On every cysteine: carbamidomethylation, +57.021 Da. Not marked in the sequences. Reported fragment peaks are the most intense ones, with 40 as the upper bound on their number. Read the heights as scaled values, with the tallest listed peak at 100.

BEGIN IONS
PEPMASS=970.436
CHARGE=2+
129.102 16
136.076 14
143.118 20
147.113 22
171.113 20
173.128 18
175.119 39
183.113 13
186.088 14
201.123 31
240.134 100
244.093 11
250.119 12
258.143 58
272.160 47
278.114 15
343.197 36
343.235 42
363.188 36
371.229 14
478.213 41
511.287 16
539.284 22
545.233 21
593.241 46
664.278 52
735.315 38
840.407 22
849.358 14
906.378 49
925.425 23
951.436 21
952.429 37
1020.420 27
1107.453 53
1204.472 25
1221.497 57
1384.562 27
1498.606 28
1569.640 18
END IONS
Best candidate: VTGLANYNSNGNAADDSEK, probability 0.99
PTMs: none; Elemental formula: C78H122N24O34; Theoretical neutral mass: 1938.8555 Da; Explained intensity: 84%; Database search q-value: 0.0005; Taxon: Spodoptera frugiperda; Measured neutral mass: 1938.857 Da; Residues the ladder does not order: V1-T2, S17-E18
Fragment matches: 240.134 b3-H2O, 258.143 b3, 1221.497 y12, 1107.453 y11, 664.278 y6, 906.378 y9, 272.160 internal TGL, 593.241 y5, 343.235 a4, 478.213 y4, 735.315 y7, 363.188 y3, 343.197 internal TGLA, 201.123 b2, 1498.606 y14, 1020.420 y10, 1384.562 y13, 1204.472 y12-NH3, 539.284 b6-NH3, 147.113 y1, 143.118 internal GL-CO, 171.113 internal GL, 1569.640 y15, 173.128 a2, 129.102 y1-H2O, 278.114 internal NY, 849.358 y8, 186.088 internal AN, 136.076 Imm-Y, 371.229 b4, 183.113 b2-H2O, 250.119 internal NY-CO

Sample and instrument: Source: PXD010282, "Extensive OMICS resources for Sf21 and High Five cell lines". Species in the dataset: Spodoptera frugiperda and Trichoplusia ni. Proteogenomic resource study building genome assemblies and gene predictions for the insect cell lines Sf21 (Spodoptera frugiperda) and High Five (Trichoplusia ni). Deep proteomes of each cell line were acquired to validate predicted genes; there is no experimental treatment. Sample conditions: strain: Sf21; material: cells; extract: tryptic peptides, high pH reversed-phase prefractionated; method: MaxQuant Andromeda peak list, HCD FTMS. The protein sample was treated with trypsin for digestion. Fragments with a clear isotope pattern were recalculated as singly charged ions.